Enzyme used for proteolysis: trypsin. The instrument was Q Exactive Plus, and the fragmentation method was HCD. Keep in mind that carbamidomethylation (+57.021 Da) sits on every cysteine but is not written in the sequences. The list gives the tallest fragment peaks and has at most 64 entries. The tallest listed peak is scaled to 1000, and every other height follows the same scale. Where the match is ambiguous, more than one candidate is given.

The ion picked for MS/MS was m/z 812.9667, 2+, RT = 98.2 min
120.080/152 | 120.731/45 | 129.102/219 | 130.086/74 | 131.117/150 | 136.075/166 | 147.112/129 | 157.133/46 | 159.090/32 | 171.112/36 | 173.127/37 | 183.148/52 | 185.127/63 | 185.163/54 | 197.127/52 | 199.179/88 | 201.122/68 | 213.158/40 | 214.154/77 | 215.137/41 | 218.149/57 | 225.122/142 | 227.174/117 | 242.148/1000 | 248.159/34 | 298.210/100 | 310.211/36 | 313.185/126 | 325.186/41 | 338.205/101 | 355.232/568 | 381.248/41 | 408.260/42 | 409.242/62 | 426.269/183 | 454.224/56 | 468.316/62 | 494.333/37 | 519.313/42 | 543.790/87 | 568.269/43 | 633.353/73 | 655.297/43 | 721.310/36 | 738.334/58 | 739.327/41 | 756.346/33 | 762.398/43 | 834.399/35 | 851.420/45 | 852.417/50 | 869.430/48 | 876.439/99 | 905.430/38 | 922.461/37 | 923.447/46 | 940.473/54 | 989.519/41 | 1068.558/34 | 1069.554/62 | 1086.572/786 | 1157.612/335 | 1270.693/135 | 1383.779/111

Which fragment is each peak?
[(147.11, "y1 +K"), (218.15, "y2 +A"), (519.31, "y5 +STI"), (633.35, "y6 +N"), (762.40, "y7 +E"), (876.44, "y8 +N"), (989.52, "y9 +L"), (1086.57, "y10 +P"), (543.79, "y10(2+)"), (1157.61, "y11 +A"), (1270.69, "y12 +L"), (1383.78, "y13 +L"), (242.15, "b2 +IQ"), (355.23, "b3 +L"), (468.32, "b4 +L"), (129.10, "y1-H2O"), (130.09, "y1-NH3"), (201.12, "y2-NH3"), (1068.56, "y10-H2O"), (1069.55, "y10-NH3"), (225.12, "b2-NH3"), (338.21, "b3-NH3"), (214.15, "a2"), (157.13, "int. LA-CO"), (185.13, "int. LA"), (197.13, "int. TI-H2O"), (199.18, "int. LL-CO"), (215.14, "int. TI"), (227.17, "int. LL"), (298.21, "int. LLA"), (325.19, "int. PLN"), (426.27, "int. QLLA"), (454.22, "int. PLNE"), (568.27, "int. PLNEN"), (655.30, "int. PLNENS")]

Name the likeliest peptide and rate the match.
{"IQLLAPLNENSTIAK": "99%"}